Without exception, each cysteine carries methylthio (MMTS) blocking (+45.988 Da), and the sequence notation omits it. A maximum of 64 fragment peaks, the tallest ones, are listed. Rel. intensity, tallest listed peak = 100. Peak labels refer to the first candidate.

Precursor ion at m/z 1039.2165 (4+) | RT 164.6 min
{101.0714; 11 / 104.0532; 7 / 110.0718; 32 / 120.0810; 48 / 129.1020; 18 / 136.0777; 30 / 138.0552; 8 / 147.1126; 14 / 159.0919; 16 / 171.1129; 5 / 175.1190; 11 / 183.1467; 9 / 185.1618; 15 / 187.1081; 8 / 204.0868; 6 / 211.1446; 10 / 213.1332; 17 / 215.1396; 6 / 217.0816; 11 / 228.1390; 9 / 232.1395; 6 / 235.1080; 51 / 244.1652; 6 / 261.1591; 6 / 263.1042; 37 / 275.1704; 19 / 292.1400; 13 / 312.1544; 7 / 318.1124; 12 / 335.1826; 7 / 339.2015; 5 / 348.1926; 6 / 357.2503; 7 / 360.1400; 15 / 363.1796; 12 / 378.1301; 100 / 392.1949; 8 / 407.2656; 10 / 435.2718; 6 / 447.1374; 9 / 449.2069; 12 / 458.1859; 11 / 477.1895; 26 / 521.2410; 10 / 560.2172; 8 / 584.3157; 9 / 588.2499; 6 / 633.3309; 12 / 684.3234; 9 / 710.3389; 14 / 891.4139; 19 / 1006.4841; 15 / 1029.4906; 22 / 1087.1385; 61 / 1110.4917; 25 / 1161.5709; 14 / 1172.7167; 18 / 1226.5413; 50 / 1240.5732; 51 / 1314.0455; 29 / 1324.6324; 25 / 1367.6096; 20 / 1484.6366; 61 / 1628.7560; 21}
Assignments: 101.07 = imm(Q), 104.05 = imm(M), 110.07 = imm(H), 120.08 = imm(F), 129.10 = y1-H2O, 136.08 = imm(Y), 147.11 = y1, 183.15 = int. PL-CO, 211.14 = int. PL, 217.08 = int. TD, 235.11 = a2, 261.16 = int. FL, 263.10 = b2, 275.17 = y3, 292.14 = int. PGH, 339.20 = int. IAPG, 348.19 = int. YAI, 363.18 = int. APGH, 378.13 = b3, 449.21 = y14³⁺, 477.19 = b4, 891.41 = y10, 1087.14 = y31³⁺, 1226.54 = b34³⁺, 1314.05 = y25²⁺, 1484.64 = y28²⁺
Assignment: DFDVYAIAPGHPLMPDFFLDAETDMTESHGASQASDGAK (highly likely)
Molecular formula: C182H265N45O63S2
Error: +0.3 ppm
Bond coverage: 11 of 38
Protein match: Hydroxysteroid dehydrogenase-like protein 2 (HSDL2, A0A8V0XTZ1)
Stretches of unproven order: D1-F2, Y5-A8, P9-H11, P12-M14, P15-M25, T26-H29, G30-A34, S35-D36, G37-A38

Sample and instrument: Species: Gallus gallus. Conditions of this sample: strain: specific-pathogen-free White Leghorn; material: spleen; time: 4 days post-infection. The protease used was trypsin. Acquisition was done on Q Exactive.